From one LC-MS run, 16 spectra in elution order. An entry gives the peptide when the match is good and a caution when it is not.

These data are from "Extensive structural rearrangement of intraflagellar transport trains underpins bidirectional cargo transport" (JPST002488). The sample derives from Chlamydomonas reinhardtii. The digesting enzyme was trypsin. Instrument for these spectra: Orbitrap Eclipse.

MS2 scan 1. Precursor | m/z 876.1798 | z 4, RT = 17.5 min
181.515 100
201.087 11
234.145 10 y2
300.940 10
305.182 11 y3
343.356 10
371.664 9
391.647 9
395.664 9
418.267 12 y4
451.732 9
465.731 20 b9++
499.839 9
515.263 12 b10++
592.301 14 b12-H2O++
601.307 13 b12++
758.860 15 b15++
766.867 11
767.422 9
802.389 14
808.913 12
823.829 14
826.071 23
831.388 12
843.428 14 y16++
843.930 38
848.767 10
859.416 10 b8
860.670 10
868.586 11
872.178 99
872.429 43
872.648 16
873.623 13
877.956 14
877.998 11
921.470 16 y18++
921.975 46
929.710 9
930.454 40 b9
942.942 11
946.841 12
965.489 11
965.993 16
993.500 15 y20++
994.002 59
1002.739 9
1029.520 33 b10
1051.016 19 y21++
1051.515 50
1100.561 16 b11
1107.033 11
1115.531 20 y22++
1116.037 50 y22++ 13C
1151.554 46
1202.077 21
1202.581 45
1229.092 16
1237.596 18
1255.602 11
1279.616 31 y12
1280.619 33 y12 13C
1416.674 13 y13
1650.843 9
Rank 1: VKQSSEEAAVATAEDGSGVAVVHPDEGTQAYLASK
Confidence in the match: probable, 90%
Close rivals: n/a
Modified residues: none
Matched intensity: 31%
From protein: Uncharacterized protein (CHLRE_10g443750v5, A8II16)
Protein positions: 51-85
Species: Chlamydomonas reinhardtii

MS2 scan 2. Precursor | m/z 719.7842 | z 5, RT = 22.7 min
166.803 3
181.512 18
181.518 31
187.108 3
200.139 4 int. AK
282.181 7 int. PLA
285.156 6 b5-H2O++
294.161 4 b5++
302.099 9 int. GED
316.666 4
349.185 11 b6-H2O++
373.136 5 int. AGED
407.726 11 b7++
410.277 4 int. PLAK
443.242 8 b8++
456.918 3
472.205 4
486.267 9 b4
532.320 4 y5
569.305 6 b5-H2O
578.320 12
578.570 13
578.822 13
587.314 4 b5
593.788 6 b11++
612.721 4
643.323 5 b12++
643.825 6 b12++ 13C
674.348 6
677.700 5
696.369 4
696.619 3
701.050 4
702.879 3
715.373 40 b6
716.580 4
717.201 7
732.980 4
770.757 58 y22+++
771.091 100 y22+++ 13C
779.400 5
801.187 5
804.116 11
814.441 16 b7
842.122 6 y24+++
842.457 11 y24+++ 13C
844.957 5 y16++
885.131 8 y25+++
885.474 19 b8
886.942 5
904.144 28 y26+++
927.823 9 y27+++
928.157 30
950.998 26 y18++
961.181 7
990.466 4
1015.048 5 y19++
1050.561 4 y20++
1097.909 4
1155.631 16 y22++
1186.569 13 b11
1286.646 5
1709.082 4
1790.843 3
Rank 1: RDTLTQVAGEDVPLAKPDAEEVLRPFSGAAASRK
Confidence in the match: probable, 90%
Close rivals: n/a
Modified residues: none
Matched intensity: 67%
From protein: 1,3-beta-glucan synthase (CHLRE_13g574900v5, A0A2K3CZX6)
Protein positions: 1269-1302
Species: Chlamydomonas reinhardtii

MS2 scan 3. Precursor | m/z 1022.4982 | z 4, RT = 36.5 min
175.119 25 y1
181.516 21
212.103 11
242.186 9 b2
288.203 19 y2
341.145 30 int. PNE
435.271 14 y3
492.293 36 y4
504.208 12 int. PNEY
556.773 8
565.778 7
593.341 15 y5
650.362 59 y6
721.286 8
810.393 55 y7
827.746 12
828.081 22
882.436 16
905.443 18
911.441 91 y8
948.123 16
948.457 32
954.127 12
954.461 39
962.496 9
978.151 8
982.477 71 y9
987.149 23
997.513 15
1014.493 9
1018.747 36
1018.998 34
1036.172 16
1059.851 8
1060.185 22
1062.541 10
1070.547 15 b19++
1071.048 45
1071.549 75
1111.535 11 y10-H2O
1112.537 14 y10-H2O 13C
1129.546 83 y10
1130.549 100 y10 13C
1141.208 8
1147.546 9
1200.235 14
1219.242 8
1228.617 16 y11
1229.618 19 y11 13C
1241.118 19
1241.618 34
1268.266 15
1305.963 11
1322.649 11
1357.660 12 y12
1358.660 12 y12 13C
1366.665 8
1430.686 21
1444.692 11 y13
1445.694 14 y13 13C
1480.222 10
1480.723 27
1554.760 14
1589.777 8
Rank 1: LKEELVQTAHNDKINGMAFPNEYSEVFATC(+57.02)GTGFIR
Confidence in the match: probable, 90%
Close rivals: n/a
Modified residues: carbamidomethylation on C30
Matched intensity: 50%

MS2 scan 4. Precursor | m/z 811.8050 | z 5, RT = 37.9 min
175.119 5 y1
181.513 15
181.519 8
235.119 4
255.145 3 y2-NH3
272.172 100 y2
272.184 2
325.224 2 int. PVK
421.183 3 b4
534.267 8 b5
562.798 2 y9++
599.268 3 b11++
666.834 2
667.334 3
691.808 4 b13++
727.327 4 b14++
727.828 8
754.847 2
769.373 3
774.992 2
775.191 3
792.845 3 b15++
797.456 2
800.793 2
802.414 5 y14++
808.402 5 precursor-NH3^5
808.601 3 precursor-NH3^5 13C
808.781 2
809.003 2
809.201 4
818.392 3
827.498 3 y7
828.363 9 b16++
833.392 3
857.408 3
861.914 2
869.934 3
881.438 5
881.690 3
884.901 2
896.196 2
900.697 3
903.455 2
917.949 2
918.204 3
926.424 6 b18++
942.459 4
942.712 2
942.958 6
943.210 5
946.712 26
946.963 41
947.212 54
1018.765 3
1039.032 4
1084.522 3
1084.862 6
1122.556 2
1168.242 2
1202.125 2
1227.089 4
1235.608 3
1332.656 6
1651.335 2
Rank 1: DAPHLPQEGHDGQAMAPVKPLDFPPGLDC(+57.02)HTLLLDPR
Confidence in the match: probable, 90%
Close rivals: n/a
Modified residues: carbamidomethylation on C29
Matched intensity: 38%
From protein: CFA20 domain-containing protein (CHLRE_06g309750v5, A0A2K3DRK1)
Protein positions: 184-220
Species: Chlamydomonas reinhardtii

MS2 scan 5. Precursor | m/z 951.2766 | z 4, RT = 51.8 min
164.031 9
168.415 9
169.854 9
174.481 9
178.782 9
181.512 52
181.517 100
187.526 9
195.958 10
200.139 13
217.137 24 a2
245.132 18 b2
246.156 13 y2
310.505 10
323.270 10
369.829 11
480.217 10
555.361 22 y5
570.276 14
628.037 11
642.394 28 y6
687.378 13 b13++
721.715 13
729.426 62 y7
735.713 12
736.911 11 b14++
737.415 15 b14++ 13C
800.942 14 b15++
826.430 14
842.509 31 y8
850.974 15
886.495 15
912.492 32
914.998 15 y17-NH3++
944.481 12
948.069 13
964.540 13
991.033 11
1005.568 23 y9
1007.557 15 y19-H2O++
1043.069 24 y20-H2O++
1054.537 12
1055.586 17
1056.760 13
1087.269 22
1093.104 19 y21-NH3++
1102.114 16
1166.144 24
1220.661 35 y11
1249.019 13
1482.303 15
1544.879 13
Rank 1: MLTSLYAKPPSLAVQVASVTNSPLISQYISSPIVAR
Confidence in the match: probable, 90%
Close rivals: n/a
Modified residues: none
Matched intensity: 39%
From protein: Uncharacterized protein (CHLRE_17g700200v5, A0A2K3CNV7)
Protein positions: 283-318
Species: Chlamydomonas reinhardtii

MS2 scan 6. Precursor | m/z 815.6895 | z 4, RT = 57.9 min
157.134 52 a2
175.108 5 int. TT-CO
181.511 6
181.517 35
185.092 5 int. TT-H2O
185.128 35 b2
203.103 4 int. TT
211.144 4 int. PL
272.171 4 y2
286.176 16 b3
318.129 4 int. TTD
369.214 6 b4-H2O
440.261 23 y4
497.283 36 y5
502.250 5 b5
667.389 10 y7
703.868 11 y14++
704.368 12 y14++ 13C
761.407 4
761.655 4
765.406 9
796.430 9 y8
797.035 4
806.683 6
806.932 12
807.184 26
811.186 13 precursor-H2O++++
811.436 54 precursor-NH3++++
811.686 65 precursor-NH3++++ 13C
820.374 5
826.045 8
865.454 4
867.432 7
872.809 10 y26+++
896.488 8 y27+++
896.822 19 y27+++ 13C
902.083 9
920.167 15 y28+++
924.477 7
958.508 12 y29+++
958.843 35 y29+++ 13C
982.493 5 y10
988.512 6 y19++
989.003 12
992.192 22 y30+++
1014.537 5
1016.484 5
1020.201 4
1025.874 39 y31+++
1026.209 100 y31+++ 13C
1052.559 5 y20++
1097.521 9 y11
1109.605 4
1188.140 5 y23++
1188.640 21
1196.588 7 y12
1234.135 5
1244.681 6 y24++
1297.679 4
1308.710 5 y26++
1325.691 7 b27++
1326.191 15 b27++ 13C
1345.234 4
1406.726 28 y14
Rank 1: ALTTDAAGAISALKFTLAHPLVDADEGLGPAPR
Confidence in the match: secure, 99%
Close rivals: n/a
Modified residues: none
Matched intensity: 78%
From protein: Uncharacterized protein (CHLRE_15g636600v5, A0A2K3CWI5)
Protein positions: 2290-2322
Species: Chlamydomonas reinhardtii

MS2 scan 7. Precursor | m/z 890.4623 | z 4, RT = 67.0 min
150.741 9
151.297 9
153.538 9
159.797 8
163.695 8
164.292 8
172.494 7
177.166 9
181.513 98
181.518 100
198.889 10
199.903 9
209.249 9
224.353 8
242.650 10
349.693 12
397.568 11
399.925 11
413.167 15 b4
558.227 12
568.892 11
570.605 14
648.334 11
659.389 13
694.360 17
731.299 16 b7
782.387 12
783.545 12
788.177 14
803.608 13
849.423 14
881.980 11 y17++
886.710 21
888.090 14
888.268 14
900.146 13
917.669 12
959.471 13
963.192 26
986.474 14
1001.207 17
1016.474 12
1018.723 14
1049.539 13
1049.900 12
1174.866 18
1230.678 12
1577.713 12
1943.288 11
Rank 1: (-17.03)-QDSVFNGLQQVDAGAAIVAVHDSARPLVTAADALR
Confidence in the match: uncertain, 60%
Close rivals: n/a

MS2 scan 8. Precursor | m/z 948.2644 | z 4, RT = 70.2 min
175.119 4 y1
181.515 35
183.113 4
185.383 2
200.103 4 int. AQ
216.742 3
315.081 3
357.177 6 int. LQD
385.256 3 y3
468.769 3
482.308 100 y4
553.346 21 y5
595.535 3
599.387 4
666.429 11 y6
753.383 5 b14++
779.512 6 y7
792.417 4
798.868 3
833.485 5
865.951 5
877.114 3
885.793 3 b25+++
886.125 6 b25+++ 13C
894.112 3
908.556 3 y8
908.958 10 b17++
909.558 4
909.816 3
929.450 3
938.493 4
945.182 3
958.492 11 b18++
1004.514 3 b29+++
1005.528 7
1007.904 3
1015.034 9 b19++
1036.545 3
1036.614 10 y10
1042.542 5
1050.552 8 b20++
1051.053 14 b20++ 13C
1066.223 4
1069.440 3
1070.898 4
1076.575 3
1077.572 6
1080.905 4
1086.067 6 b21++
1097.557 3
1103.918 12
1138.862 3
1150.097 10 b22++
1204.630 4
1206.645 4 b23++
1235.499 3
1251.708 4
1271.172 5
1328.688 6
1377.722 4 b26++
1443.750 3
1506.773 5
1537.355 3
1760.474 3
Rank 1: TKVVIAESYGGRDEPVDVLAAQLQDVGAELLAPPLR
Confidence in the match: probable, 90%
Close rivals: n/a
Modified residues: none
Matched intensity: 58%
From protein: Flavodoxin-like domain-containing protein (CHLRE_16g691800v5, A0A2K3CSH6)
Protein positions: 405-440
Species: Chlamydomonas reinhardtii

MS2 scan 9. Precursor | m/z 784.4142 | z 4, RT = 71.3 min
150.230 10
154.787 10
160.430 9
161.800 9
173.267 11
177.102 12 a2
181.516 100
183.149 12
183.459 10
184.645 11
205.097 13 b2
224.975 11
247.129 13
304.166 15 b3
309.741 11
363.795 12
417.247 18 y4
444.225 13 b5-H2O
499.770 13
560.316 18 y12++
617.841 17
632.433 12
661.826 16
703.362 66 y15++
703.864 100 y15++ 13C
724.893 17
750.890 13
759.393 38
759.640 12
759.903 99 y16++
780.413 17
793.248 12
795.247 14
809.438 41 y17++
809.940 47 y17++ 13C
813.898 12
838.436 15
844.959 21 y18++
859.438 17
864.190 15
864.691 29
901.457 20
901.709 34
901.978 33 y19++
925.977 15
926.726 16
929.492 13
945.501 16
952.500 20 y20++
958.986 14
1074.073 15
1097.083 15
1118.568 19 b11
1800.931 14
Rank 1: GFVGTQMGLVQLTNAVLGDNGGGPLAHIVNGK
Confidence in the match: probable, 90%
Close rivals: n/a
Modified residues: none
Matched intensity: 44%
From protein: Fibrocystin-L (CHLRE_07g340450v5, A0A2K3DKH4)
Protein positions: 2766-2797
Species: Chlamydomonas reinhardtii

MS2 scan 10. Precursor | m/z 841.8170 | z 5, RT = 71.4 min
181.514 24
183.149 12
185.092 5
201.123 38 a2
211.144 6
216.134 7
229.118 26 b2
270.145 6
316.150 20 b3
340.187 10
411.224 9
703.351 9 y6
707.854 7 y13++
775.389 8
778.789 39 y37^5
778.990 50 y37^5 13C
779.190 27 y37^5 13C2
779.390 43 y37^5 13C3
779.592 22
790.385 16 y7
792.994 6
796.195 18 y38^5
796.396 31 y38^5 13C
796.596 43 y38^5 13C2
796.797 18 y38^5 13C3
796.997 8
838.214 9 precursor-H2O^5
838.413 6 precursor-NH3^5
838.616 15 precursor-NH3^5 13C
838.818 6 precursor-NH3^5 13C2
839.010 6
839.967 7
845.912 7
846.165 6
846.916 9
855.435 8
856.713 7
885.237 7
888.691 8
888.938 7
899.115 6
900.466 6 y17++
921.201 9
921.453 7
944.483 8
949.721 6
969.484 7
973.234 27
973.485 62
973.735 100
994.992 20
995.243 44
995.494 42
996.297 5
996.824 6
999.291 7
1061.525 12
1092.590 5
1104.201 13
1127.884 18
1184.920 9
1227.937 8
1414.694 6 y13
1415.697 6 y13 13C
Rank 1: DLSPLEAVAEGSETIMGKDFDLSGLSKPLEGDLSGTNFHK
Confidence in the match: uncertain, 60%
Close rivals: n/a

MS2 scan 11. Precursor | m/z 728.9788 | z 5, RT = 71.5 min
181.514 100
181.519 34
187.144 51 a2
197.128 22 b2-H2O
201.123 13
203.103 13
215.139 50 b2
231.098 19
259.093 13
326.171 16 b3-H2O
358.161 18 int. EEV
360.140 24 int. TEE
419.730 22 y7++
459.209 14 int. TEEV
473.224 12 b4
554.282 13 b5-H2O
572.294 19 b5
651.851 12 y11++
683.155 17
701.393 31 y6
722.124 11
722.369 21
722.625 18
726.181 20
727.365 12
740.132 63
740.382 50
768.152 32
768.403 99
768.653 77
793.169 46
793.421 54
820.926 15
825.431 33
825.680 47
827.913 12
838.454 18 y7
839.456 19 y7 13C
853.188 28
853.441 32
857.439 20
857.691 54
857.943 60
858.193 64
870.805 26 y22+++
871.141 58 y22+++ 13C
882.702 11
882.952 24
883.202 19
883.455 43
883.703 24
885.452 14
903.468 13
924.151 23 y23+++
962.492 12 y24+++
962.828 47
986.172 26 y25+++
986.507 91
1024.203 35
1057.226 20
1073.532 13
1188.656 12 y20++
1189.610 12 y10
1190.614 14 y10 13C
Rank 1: ITEEVLADC(+57.02)PHQAFRPLVYVLGFFHAVVQER
Confidence in the match: probable, 90%
Close rivals: n/a
Modified residues: carbamidomethylation on C9
Matched intensity: 27%

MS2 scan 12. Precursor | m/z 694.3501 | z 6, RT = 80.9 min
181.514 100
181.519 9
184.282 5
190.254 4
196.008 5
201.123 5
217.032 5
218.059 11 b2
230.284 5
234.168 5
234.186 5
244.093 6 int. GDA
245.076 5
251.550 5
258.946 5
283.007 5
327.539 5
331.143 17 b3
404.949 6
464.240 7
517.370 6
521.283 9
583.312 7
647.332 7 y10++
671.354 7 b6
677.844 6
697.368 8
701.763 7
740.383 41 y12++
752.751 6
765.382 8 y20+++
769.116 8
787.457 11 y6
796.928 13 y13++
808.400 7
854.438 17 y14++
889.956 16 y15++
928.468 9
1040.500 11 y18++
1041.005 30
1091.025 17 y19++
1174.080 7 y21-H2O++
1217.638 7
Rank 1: GC(+57.02)LLNLQQLGDAAATAAAGALTGDEADLSVEYDVFLSHKR
Confidence in the match: probable, 90%
Close rivals: n/a
Modified residues: carbamidomethylation on C2
Matched intensity: 39%
From protein: TIR domain-containing protein (CHLRE_06g278186v5, A0A2K3DP27)
Protein positions: 427-466
Species: Chlamydomonas reinhardtii

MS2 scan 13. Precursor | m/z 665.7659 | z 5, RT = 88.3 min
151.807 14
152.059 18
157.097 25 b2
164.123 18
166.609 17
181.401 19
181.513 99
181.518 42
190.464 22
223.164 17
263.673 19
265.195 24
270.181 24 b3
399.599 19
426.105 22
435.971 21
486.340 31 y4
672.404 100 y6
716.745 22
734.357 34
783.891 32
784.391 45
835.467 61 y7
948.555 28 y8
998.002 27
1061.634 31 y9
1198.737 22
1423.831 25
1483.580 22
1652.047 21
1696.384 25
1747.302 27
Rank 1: GVLPPVELRDEASGTSQVISEVLLYGEVVLR
Confidence in the match: uncertain, 60%
Close rivals: n/a

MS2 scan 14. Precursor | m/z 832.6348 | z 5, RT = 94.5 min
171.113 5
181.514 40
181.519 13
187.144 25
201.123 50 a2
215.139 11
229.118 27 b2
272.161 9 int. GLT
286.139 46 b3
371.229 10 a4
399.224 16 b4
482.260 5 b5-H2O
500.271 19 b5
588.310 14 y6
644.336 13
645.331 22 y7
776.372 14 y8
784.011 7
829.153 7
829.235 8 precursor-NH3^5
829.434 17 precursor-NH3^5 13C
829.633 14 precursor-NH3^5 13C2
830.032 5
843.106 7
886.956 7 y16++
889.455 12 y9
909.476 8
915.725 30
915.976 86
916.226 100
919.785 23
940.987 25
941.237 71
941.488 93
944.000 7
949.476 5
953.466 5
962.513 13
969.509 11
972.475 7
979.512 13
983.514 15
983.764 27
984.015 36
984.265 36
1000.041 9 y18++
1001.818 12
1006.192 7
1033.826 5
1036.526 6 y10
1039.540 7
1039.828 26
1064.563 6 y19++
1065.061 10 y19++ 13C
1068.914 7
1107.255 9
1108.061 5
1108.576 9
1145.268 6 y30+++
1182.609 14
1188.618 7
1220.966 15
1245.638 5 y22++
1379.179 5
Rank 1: DLGLTPEDDFVLRVVQFSELLAIRHC(+57.02)VFLMGPTGTGR
Confidence in the match: probable, 90%
Close rivals: n/a
Modified residues: carbamidomethylation on C26
Matched intensity: 27%

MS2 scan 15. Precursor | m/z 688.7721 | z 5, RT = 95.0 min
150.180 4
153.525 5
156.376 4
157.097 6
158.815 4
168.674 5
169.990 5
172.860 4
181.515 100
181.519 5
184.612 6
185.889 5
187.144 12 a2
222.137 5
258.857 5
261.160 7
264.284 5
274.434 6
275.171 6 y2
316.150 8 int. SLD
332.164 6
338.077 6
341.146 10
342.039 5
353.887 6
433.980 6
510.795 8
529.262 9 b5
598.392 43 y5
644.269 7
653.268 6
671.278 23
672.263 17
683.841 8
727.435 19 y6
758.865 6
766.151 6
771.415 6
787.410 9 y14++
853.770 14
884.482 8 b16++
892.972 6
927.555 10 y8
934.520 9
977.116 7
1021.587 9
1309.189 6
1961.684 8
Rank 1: TLENAIQFGKPVLLENVMESLDASLEPLLQK
Confidence in the match: uncertain, 60%
Close rivals: n/a

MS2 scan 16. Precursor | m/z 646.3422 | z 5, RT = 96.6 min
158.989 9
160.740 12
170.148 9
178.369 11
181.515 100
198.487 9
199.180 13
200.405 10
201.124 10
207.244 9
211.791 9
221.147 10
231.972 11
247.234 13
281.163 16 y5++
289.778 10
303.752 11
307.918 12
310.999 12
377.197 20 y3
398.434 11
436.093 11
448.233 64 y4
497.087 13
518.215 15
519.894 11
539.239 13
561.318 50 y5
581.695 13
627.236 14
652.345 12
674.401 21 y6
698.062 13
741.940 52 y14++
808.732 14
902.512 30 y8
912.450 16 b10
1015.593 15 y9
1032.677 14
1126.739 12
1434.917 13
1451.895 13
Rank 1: GSAIGQQAQALM(+15.99)SAGQMVPTGLVLDLLLAAMR
Confidence in the match: uncertain, 45%
Close rivals: GSAIGQQAQALMSAGQM(+15.99)VPTGLVLDLLLAAMR [uncertain, 45%]
From protein: Guanylate kinase 1 (CHLRE_08g377350v5, A0A2K3DHS7)
Protein positions: 276-307
Species: Chlamydomonas reinhardtii